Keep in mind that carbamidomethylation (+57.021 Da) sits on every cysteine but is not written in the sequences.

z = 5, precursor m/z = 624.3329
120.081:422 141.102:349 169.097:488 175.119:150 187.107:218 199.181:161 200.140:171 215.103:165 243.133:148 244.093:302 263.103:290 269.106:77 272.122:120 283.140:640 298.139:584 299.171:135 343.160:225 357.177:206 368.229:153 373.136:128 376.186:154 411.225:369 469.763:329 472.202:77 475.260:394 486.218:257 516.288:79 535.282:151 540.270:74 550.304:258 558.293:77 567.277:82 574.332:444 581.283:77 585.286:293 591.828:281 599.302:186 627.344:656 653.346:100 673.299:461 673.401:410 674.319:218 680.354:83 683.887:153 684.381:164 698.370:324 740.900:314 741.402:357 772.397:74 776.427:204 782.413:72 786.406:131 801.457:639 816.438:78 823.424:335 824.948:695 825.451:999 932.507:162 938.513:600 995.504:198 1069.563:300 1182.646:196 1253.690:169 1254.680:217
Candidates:
* VDGAIELPAELFDVPANIALMHQVVTAQR | 99%
Mass error: -1.5 ppm | Explained intensity: 83% | Bond coverage: 19 of 28 | From protein: Large ribosomal subunit protein uL4 (rplD, P9WH85) | Measured neutral mass: 3116.628 Da | Order taken from the database: V1-D2, I5-E6, P8-E10, L11-V14, T26-Q28
Peaks accounted for:
- imm F, 120.081
- internal PA-CO, 141.102
- internal PA, 169.097
- y1, 175.119
- a2, 187.107
- b2, 215.103
- internal IE, 243.133
- internal DGA, 244.093
- internal FD, 263.103
- internal MH, 269.106
- b3, 272.122
- internal PAN, 283.140
- internal PAE, 298.139
- internal ANI, 299.171
- b4, 343.160
- internal DGAI, 357.177
- internal LFD, 376.186
- internal ELPA, 411.225
- y8++, 469.763
- y4, 475.260
- y9++, 535.282
- y15+++, 550.304
- internal PAELF, 558.293
- b6-H2O, 567.277
- y5, 574.332
- b6, 585.286
- y10++, 591.828
- y11++, 627.344
- y6, 673.401
- b7-H2O, 680.354
- y12++, 683.887
- y12++ iso1, 684.381
- b7, 698.370
- y13++, 740.900
- y13++ iso1, 741.402
- y14++, 776.427
- y7, 801.457
- y15-NH3++, 816.438
- y15++, 824.948
- y15++ iso1, 825.451
- y8, 938.513
- b10, 995.504
- y9, 1069.563
- y10, 1182.646
- y11, 1253.690
- y11 iso1, 1254.680

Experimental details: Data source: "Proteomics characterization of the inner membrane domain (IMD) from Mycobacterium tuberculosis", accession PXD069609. Organism: Mycobacterium tuberculosis TBR27. Recorded for this sample: material: inner membrane domain fraction; medium: Middlebrook 7H9 with OADC. The peptides come from proteins digested with trypsin. The peptides were measured on Q Exactive.